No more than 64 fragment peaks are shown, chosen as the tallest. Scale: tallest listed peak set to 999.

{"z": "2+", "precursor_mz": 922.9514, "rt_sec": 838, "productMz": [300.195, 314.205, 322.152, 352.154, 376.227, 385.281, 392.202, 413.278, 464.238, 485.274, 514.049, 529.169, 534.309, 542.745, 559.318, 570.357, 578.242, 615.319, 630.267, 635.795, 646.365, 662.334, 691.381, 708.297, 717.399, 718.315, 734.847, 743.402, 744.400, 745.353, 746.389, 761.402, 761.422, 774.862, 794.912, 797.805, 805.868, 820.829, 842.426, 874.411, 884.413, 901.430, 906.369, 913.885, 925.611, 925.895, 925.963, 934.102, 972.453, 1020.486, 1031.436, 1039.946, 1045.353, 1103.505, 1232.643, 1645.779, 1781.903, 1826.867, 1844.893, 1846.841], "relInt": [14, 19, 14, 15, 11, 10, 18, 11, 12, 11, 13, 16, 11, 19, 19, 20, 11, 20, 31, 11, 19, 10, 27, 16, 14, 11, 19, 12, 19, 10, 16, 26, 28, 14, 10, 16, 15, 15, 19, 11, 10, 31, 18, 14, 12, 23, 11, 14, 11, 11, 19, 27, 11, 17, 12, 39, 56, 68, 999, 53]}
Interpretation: VTVLYNAPEDIGNHM[Oxidation]R
Conf.: 0.90
Other contenders: -
Modifications: oxidation on M15; Explained intensity: 57%; Backbone bonds with an ion: 5 of 15; From protein: Protein PBN1 (PBN1, P25580); Organism: Saccharomyces cerevisiae; Measured neutral mass: 1843.888 Da; Residues whose order the peaks leave open: V1-V3, Y5-A7, P8-I11, G12-H14, M15-R16
Peak annotations: 300.195 [b3]; 322.152 [y2]; 385.281 [a4]; 413.278 [b4]; 542.745 [y9^2]; 630.267 [y5]; 708.297 [y12-NH3^2]; 743.402 [b7-H2O]; 744.400 [b7-NH3]; 761.422 [b7]; 1020.486 [y9-CH4SO]; 1844.893 [precursor]

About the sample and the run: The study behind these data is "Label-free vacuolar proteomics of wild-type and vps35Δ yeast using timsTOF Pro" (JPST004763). This sample is of Saccharomyces cerevisiae origin. Protease for the digest: trypsin. Note that the instrument was timsTOF Pro.